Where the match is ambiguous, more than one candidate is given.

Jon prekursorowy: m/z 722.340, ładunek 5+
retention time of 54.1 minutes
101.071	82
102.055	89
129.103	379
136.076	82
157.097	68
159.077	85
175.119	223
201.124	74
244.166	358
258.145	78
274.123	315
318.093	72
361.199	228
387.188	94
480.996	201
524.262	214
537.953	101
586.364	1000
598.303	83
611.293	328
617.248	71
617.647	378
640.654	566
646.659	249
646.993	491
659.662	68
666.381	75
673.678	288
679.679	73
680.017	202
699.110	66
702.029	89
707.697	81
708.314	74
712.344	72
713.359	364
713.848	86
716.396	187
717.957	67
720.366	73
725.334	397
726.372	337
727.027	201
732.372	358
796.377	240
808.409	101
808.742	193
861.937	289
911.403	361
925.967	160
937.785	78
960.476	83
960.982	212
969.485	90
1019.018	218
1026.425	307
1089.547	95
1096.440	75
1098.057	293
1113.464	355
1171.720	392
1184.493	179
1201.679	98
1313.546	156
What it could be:
  VRLHSHDIKYGSGSGQQSVTGVEASDDANSYWR with an M+1 precursor: 90%
PTMs: none | Theoretical neutral mass: 3605.6883 Da | Intensity explained: 63% | Backbone bonds with an ion: 17 of 32 | From protein: Stromal cell-derived factor 2-like protein 1 (SDF2L1, Q9HCN8) | Location: 51-83 | Organism: Homo sapiens | Residues the ladder does not order: V1-Q16
Interpreted peaks:
101.071	82 <Imm-Q>
102.055	89 <Imm-E>
129.103	379 <internal GV-CO>
136.076	82 <Imm-Y>
157.097	68 <internal GV>
159.077	85 <internal TG>
175.119	223 <y1>
201.124	74 <internal VT>
244.166	358 <?>
258.145	78 <internal VTG>
274.123	315 <?>
318.093	72 <internal SDD>
361.199	228 <y2>
387.188	94 <internal TGVE>
480.996	201 <?>
524.262	214 <y3>
537.953	101 <?>
586.364	1000 <?>
598.303	83 <?>
611.293	328 <y4>
617.248	71 <?>
617.647	378 <b17^3+>
640.654	566 <?>
646.659	249 <b18^3+>
646.993	491 <b18^3+ 13C>
659.662	68 <?>
666.381	75 <?>
673.678	288 <?>
679.679	73 <b19^3+>
680.017	202 <b19^3+ 13C>
699.110	66 <?>
702.029	89 <?>
707.697	81 <?>
708.314	74 <y5-NH3>
712.344	72 <?>
713.359	364 <b20^3+>
713.848	86 <?>
716.396	187 <?>
717.957	67 <?>
720.366	73 <?>
725.334	397 <y5>
726.372	337 <?>
727.027	201 <?>
732.372	358 <b21^3+>
796.377	240 <y6>
808.409	101 <b23^3+>
808.742	193 <b23^3+ 13C>
861.937	289 <b16^2+>
911.403	361 <y7>
925.967	160 <b17^2+>
937.785	78 <b27^3+>
960.476	83 <b18-H2O^2+>
960.982	212 <b18-NH3^2+>
969.485	90 <b18^2+>
1019.018	218 <b19^2+>
1026.425	307 <y8>
1089.547	95 <b21-NH3^2+>
1096.440	75 <y9-NH3>
1098.057	293 <b21^2+>
1113.464	355 <y9>
1171.720	392 <?>
1184.493	179 <y10>
1201.679	98 <?>
1313.546	156 <y11>

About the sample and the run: Biological source: Homo sapiens. The digest was prepared with trypsin. The data were collected using HCD fragmentation.